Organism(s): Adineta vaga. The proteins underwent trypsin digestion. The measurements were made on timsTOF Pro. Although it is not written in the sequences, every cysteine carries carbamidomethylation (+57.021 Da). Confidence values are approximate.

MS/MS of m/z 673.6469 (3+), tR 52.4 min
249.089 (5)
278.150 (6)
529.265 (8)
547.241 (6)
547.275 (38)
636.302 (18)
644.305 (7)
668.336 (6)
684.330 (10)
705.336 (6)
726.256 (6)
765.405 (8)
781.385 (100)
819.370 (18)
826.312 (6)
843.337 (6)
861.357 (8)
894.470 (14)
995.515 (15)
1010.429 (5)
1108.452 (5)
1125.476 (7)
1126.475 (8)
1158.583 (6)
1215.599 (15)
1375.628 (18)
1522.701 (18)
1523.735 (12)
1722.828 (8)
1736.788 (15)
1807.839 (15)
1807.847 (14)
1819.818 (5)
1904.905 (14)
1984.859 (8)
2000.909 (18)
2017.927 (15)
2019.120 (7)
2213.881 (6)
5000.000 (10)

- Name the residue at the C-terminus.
  Lysine, written K.

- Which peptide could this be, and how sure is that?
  {"NPAVDFCGYTIPHPSESK": "99%"}

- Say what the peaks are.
  529.27 [y5-H2O], 547.28 [y5], 644.31 [b6], 684.33 [y6], 781.39 [y7], 819.37 [y14^2], 843.34 [b8-H2O], 861.36 [b8], 894.47 [y8], 995.52 [y9], 1108.45 [b10-NH3], 1125.48 [b10], 1126.48 [b10 isotope], 1158.58 [y10], 1215.60 [y11], 1375.63 [y12], 1522.70 [y13], 1736.79 [y15], 1807.84 [y16], 1904.91 [y17]